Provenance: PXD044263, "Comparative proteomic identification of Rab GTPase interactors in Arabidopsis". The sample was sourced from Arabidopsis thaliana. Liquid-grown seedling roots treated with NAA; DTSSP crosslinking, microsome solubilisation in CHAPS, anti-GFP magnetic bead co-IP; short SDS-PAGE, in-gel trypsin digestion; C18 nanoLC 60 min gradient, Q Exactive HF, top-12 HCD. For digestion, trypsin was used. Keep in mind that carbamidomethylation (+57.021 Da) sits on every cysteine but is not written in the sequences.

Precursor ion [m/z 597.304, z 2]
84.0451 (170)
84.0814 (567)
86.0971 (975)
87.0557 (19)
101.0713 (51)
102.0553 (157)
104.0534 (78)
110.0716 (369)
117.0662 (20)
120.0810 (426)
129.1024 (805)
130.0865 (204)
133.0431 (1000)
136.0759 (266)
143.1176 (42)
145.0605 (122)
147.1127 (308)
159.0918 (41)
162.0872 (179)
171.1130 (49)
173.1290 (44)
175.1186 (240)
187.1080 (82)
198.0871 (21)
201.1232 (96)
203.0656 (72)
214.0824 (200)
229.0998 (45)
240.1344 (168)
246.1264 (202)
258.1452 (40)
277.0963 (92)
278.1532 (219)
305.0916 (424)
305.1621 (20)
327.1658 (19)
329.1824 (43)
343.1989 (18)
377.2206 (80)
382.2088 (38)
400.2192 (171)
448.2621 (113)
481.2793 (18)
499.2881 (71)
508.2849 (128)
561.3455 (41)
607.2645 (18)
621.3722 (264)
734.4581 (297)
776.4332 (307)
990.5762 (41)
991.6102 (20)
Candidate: SGCLGSALAVMK
Certainty: confident
Mods: only the fixed ones
Calculated mass: 1192.5944 Da
Backbone bonds with an ion: 8 of 11
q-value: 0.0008
Stretches of unproven order: S1-G2, G5-A7
Assigned peaks: 84.0814 [immonium K-NH3], 86.0971 [immonium L/I], 104.0534 [immonium M], 117.0662 [a2+], 129.1024 [y1-H2O+], 130.0865 [y1-NH3+], 133.0431 [immonium C(cam)], 145.0605 [b2+], 147.1127 [y1+], 240.1344 [internal-LGS-H2O], 258.1452 [internal-LGS], 277.0963 [a3+], 278.1532 [y2+], 305.0916 [b3+], 329.1824 [internal-LGSA], 343.1989 [internal-SALA], 377.2206 [y3+], 448.2621 [y4+], 561.3455 [y5+], 776.4332 [y8+]